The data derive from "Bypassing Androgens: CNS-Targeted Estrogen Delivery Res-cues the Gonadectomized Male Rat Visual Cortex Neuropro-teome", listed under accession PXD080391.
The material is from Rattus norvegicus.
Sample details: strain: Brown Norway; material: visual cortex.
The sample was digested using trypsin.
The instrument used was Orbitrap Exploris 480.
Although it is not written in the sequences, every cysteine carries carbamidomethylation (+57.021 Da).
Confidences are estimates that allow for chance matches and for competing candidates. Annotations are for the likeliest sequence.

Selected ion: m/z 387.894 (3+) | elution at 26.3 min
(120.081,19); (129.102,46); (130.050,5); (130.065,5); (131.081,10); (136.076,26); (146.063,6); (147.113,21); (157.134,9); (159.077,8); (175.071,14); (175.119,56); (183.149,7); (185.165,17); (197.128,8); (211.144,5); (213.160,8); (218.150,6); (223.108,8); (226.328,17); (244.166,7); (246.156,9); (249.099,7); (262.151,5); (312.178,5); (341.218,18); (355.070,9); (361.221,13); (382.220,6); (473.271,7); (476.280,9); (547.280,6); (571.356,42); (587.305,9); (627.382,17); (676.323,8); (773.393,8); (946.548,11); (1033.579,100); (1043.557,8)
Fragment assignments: {"y1": 175.12, "y5": 627.38, "y7": 946.55, "y8": 1033.58, "p-NH3+++": 382.22, "immonium Y": 136.08}
Putative peptide: KSYRPELIR (fairly high)
PTMs: none; Bond coverage: 4 of 8